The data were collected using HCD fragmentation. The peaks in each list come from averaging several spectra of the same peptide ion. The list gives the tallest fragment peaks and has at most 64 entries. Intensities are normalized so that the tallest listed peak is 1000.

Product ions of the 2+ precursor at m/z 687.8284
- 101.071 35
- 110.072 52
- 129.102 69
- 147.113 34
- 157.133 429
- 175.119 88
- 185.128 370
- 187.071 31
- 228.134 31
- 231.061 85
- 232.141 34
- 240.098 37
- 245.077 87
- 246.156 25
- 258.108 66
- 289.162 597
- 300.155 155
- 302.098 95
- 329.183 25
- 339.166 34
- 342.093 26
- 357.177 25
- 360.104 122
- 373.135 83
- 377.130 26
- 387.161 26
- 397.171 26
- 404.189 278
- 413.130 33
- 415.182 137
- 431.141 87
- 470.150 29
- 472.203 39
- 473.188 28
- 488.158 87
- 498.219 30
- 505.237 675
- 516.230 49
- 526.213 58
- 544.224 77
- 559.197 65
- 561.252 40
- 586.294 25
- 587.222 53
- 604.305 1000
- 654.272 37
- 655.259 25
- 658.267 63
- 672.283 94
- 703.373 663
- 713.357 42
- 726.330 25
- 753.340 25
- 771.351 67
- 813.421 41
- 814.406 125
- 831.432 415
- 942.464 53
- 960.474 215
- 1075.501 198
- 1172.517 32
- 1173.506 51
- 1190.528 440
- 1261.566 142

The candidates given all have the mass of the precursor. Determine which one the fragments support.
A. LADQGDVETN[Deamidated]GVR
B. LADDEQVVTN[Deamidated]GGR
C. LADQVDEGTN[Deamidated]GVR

B, peptide LADDEQVVTN[Deamidated]GGR.

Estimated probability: 0.99
Peak annotations:
  175.119 y1
  232.141 y2
  289.162 y3
  404.189 y4
  505.237 y5
  604.305 y6
  703.373 y7
  831.432 y8
  960.474 y9
  1075.501 y10
  1190.528 y11
  1261.566 y12
  185.128 b2
  300.155 b3
  415.182 b4
  544.224 b5
  672.283 b6
  771.351 b7
  387.161 y4-NH3
  586.294 y6-H2O
  813.421 y8-H2O
  814.406 y8-NH3
  942.464 y9-H2O
  1172.517 y11-H2O
  1173.506 y11-NH3
  397.171 b4-H2O
  526.213 b5-H2O
  654.272 b6-H2O
  655.259 b6-NH3
  753.340 b7-H2O
  157.133 a2
  516.230 a5
  187.071 AD internal
  228.134 QV internal
  231.061 DD internal
  240.098 EQ-H2O internal
  245.077 DE internal
  258.108 EQ internal
  302.098 ADD internal
  339.166 EQV-H2O internal
  342.093 DDE-H2O internal
  357.177 EQV internal
  360.104 DDE internal
  373.135 DEQ internal
  431.141 ADDE internal
  472.203 DEQV internal
  488.158 DDEQ internal
  101.071 immonium Q